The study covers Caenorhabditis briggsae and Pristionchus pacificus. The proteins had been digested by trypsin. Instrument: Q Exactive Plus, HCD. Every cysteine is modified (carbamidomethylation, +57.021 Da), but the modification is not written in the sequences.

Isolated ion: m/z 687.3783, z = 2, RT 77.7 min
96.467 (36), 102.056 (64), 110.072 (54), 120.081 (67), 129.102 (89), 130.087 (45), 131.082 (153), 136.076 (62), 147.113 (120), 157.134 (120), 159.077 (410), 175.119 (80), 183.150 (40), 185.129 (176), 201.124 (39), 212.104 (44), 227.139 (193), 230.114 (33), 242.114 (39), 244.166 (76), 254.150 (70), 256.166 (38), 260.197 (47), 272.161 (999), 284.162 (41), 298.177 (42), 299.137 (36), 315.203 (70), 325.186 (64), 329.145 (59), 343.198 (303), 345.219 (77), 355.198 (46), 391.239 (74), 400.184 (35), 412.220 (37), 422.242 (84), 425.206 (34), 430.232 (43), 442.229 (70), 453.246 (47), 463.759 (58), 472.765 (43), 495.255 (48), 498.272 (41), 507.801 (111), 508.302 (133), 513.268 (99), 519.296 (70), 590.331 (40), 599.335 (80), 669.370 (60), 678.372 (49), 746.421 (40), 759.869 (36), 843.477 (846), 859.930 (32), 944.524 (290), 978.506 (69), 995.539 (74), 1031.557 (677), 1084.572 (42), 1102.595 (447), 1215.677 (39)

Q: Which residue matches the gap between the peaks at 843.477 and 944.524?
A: Spacing 101.047 -> threonine (T), residue mass 101.048.

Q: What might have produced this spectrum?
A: SALASTPNLQMLK (0.99)

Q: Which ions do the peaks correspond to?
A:
147.113,y1 +K
260.197,y2 +L
391.239,y3 +M
519.296,y4 +Q
746.421,y6 +NL
843.477,y7 +P
422.242,y7++
944.524,y8 +T
472.765,y8++
1031.557,y9 +S
1102.595,y10 +A
1215.677,y11 +L
159.077,b2 +SA
272.161,b3 +L
343.198,b4 +A
430.232,b5 +S
129.102,y1-H2O
130.087,y1-NH3
463.759,y8-H2O++
599.335,y11-H2O++
254.150,b3-H2O
325.186,b4-H2O
412.220,b5-H2O
513.268,b6-H2O
131.082,a2
244.166,a3
315.203,a4
678.372,precursor-H2O++
157.134,int(AL-CO)
185.129,int(AL)
212.104,int(PN)
256.166,int(ALA)
400.184,int(STPN)
453.246,int(PNLQ)

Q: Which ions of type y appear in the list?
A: y1, y2, y3, y4, y6, y7, y8, y9, y10 and y11.

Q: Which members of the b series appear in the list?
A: b2, b3, b4 and b5.

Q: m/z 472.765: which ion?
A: The peak at m/z 472.765 belongs to y8++, i.e. the last 8 residues (TPNLQMLK), charge 2+.

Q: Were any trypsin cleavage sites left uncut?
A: No site was missed.